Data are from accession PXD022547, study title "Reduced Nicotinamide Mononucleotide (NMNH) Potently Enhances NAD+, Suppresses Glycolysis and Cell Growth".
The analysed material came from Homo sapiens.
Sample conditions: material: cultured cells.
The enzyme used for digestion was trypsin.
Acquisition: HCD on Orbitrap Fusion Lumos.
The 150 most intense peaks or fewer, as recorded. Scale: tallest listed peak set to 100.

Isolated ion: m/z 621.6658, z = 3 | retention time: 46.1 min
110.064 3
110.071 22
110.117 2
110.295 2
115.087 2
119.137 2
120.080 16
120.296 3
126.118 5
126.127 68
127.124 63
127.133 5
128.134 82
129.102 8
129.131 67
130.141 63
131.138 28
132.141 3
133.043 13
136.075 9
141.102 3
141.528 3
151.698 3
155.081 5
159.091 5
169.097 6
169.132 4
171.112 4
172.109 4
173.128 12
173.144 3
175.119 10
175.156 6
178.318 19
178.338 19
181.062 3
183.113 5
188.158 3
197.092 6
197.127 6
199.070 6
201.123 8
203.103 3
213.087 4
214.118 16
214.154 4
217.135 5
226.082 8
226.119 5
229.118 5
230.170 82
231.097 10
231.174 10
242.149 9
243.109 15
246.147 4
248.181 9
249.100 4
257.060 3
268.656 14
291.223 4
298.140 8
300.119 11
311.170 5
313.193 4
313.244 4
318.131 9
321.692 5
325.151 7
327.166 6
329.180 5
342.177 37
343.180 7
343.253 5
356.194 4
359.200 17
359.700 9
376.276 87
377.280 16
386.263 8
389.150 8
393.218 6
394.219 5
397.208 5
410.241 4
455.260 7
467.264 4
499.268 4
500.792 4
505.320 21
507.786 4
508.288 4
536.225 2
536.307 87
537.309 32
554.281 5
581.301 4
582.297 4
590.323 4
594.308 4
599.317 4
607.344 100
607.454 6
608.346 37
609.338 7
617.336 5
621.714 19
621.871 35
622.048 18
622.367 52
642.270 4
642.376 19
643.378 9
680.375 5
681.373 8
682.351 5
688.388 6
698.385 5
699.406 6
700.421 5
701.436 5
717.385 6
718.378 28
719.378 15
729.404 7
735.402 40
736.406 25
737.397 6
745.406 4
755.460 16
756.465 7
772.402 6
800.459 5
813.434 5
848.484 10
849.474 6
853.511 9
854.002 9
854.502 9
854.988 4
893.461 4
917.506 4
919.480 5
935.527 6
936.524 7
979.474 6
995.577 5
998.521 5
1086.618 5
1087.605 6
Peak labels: [(126.118, "reporter"), (126.127, "reporter"), (127.124, "reporter"), (127.133, "reporter"), (128.134, "reporter"), (129.131, "reporter"), (130.141, "reporter"), (131.138, "reporter"), (132.141, "reporter M+1"), (133.043, "immonium C(cam)"), (171.112, "IG internal"), (173.128, "VT-CO internal"), (183.113, "VT-H2O internal"), (197.092, "b2-NH3"), (201.123, "VT internal"), (203.103, "TE-CO internal"), (213.087, "TE-H2O internal"), (214.118, "b2"), (214.154, "QI-CO internal"), (230.170, "cleaved tag"), (231.097, "TE internal"), (231.174, "cleaved tag M+1"), (242.149, "QI internal"), (243.109, "NQ internal"), (268.656, "y2^2"), (300.119, "TES-H2O internal"), (311.170, "SLQ-H2O internal"), (318.131, "TES internal"), (325.151, "b3-NH3"), (329.180, "SLQ internal"), (342.177, "b3"), (343.180, "b3 M+1"), (356.194, "NQI internal"), (376.276, "y1"), (377.280, "y1 M+1"), (455.260, "b4"), (536.307, "y2"), (537.309, "y2 M+1"), (581.301, "b6-H2O"), (590.323, "y3-NH3"), (599.317, "b6"), (607.344, "y3"), (608.346, "y3 M+1"), (680.375, "b7-H2O"), (698.385, "b7"), (718.378, "y4-NH3"), (719.378, "y4-NH3 M+1"), (735.402, "y4"), (736.406, "y4 M+1"), (848.484, "y5"), (917.506, "y6-H2O"), (935.527, "y6"), (936.524, "y6 M+1")]
Interpretation: VNQIGSVTESLQAC[Carbamidomethyl]K[TMT6plex]
Estimated confidence: 65%
Alternatives: VNQIGSVTESIQAC[Carbamidomethyl]K[TMT6plex], probability 35%
The I/L forms fit the peaks equally well.